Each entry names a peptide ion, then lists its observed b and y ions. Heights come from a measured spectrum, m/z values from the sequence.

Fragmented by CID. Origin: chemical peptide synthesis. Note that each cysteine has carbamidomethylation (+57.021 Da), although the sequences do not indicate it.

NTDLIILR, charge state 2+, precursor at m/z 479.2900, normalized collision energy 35
175.119	36	y1
216.098	41	b2
288.203	23	y2
314.231	15	y5(2+)
331.125	82	b3
401.287	74	y3
422.269	13	y7(2+)
444.209	41	b4
514.371	59	y4
557.293	44	b5
627.455	36	y5
670.377	18	b6
742.482	100	y6
783.461	15	b7

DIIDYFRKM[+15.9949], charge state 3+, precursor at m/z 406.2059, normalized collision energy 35
229.118	8	b2
380.694	2	y5(2+)
438.208	9	y6(2+)
494.750	100	y7(2+)

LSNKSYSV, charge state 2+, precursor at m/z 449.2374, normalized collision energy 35
201.123	35	b2
205.118	30	y2
315.166	3	b3
349.179	3	y6(2+)
368.182	8	y3
390.698	22	b7(2+)
392.695	3	y7(2+)
443.261	7	b4
530.293	7	b5
583.309	12	y5
693.357	45	b6
697.352	100	y6
780.389	57	b7
784.384	35	y7

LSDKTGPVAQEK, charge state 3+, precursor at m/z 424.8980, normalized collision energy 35
201.123	6	b2
336.190	5	y6(2+)
350.187	2	b7(2+)
399.721	3	b8(2+)
404.214	1	y3
475.251	8	y4
479.272	5	y9(2+)
536.785	71	y10(2+)
574.320	2	y5
580.301	100	y11(2+)
602.314	2	b6
829.441	1	y8